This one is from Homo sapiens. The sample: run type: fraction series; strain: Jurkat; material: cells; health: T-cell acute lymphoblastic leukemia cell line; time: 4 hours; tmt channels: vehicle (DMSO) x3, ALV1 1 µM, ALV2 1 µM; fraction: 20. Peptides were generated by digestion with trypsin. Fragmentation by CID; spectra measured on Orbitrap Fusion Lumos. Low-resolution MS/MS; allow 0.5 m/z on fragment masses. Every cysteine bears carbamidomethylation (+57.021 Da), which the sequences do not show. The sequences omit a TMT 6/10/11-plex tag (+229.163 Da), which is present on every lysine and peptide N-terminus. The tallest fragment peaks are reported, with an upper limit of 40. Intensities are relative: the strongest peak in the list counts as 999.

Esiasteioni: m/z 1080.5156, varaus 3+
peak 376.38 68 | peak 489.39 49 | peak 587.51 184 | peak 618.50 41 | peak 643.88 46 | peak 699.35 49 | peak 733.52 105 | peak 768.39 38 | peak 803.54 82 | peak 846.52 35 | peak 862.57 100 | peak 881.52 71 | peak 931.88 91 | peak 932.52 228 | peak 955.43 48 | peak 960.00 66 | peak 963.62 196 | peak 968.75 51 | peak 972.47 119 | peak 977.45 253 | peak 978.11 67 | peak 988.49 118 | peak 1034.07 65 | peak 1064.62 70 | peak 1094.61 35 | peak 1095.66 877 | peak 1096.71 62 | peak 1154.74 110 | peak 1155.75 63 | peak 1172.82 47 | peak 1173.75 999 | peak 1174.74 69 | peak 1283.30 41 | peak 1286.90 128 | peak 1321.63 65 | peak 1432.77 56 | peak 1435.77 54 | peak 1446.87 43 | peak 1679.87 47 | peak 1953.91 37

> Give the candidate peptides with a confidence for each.
AMGWQEYPENDENCLPLTEDELK [almost certain, 99%]

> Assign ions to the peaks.
376.38 -> y1+ | 587.51 -> y8++ | 618.50 -> y3+ | 643.88 -> y9++ | 733.52 -> y4+ | 803.54 -> b5+ | 862.57 -> y5+ | 932.52 -> b6+ | 960.00 -> y14++ | 963.62 -> y6+ | 977.45 -> b14++ | 1034.07 -> b15++ | 1095.66 -> b7+ | 1096.71 -> b7+ isotope | 1154.74 -> y17++ | 1173.75 -> y8+ | 1283.30 -> y19++ | 1286.90 -> y9+ | 1321.63 -> b9+ | 1432.77 -> b22++ | 1435.77 -> b10+ | 1446.87 -> y10+ | 1679.87 -> b12+ | 1953.91 -> b14+

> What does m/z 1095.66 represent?
m/z 1095.66 is b7+: the first 7 residues (AMGWQEY), charge 1+.

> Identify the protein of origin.
Vasculin-like protein 1 (GPBP1L1, Q9HC44), residues 394 to 416.